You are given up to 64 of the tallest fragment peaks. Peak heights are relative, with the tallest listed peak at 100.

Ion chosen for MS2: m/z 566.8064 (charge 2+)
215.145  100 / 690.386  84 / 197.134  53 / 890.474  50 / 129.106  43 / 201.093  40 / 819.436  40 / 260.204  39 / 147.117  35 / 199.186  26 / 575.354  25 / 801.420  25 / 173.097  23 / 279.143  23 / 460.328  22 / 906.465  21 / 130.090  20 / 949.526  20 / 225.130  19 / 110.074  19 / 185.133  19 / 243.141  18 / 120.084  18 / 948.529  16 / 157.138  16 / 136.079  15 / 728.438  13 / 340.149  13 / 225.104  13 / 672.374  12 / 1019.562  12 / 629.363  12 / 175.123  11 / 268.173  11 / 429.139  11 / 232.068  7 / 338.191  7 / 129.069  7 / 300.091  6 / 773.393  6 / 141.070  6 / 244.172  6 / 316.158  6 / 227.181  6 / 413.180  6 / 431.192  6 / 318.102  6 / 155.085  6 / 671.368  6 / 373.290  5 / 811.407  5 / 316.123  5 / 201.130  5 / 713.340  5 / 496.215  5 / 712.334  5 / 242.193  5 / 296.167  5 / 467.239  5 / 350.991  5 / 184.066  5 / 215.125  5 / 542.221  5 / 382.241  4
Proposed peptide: ITVEDN[Deamidated]SLLK
P(correct): 35%
Other contenders: WENKDSLIK, probability 15%; ITVEDNSLLK with an M+1 precursor, probability 5%; other, probability 45%
Assigned peaks, assuming the first: nothing assigned

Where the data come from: The material is from Homo sapiens. Fragmentation | HCD.